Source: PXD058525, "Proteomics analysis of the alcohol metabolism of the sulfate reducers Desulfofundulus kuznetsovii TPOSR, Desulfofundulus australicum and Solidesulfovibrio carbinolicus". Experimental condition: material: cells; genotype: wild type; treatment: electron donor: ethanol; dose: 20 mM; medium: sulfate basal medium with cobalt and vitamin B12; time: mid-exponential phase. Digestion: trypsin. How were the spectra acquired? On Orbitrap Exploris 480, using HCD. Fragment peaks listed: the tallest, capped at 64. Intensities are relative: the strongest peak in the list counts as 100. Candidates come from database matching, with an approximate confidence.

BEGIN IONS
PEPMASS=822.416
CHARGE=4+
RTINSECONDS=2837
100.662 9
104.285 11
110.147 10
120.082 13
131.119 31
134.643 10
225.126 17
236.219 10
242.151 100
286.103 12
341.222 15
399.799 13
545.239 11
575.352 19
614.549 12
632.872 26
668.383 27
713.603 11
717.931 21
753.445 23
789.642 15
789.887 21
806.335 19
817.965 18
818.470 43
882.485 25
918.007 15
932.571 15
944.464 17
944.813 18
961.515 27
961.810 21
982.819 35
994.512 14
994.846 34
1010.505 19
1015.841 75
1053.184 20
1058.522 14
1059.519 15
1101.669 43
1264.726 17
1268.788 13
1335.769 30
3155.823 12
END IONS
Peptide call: IQVDTERDNFM[+15.9949]SAEEAVAYGLIDKVLTSR
Confidence: confident
Close rivals: none found
Modifications: oxidation on M11 | Chemical formula: C141H228N38O50S | Calculated mass: 3285.6187 Da | Matched intensity: 62% | Bond coverage: 15 of 28 | Protein match: ATP-dependent Clp protease proteolytic subunit (clpP, A0A4P6HPQ5)
Identified fragments: 120.082 -> Imm-F; 225.126 -> b(2)-NH3+; 242.151 -> b(2)+; 341.222 -> b(3)+; 575.352 -> y(5)+; 632.872 -> y(11)++; 668.383 -> y(12)++; 717.931 -> y(13)++; 753.445 -> y(14)++; 817.965 -> y(15)++; 818.470 -> y(7)+; 882.485 -> y(16)++; 918.007 -> y(17)++; 944.464 -> y(25)+++; 961.515 -> y(18)++; 982.819 -> y(26)+++; 1015.841 -> y(27)+++; 1058.522 -> y(28)+++; 1101.669 -> y(10)+; 1264.726 -> y(11)+; 1335.769 -> y(12)+